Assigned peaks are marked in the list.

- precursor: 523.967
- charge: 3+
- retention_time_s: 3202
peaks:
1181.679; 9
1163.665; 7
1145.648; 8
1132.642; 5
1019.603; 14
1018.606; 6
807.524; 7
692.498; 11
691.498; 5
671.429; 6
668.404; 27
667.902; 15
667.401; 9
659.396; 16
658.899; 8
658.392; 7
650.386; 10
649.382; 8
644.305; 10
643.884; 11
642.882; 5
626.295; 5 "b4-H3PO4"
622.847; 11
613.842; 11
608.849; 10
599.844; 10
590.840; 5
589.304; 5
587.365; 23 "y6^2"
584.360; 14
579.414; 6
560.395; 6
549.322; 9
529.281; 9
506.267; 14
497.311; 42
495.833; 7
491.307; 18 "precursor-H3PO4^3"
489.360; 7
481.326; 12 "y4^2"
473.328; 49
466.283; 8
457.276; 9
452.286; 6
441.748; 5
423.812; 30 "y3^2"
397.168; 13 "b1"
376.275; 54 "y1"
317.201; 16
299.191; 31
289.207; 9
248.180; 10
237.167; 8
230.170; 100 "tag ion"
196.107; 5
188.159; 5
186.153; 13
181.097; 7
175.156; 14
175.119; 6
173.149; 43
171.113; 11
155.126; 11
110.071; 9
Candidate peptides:
  (+229.16)-S(+79.97)PDDLK(+229.16)K(+229.16) (98%)
Mods: a TMT 6/10/11-plex tag on the N-terminus, phosphorylation on S1, a TMT 6/10/11-plex tag on K6 and a TMT 6/10/11-plex tag on K7; Elemental formula: C58[13C]12H120N12[15N]3O22P; Monoisotopic mass: 1568.8784 Da; Share of listed intensity explained: 28%; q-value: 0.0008; Source protein: M-phase phosphoprotein 8 (MPHOSPH8, Q99549); Measured neutral mass: 1568.879 Da

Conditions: The sample under study is from Homo sapiens. Sample details: strain: HuCCT1; material: biliary tract cancer cells; extract: IMAC phosphopeptide enrichment. The protease here was trypsin. Measured on Q Exactive.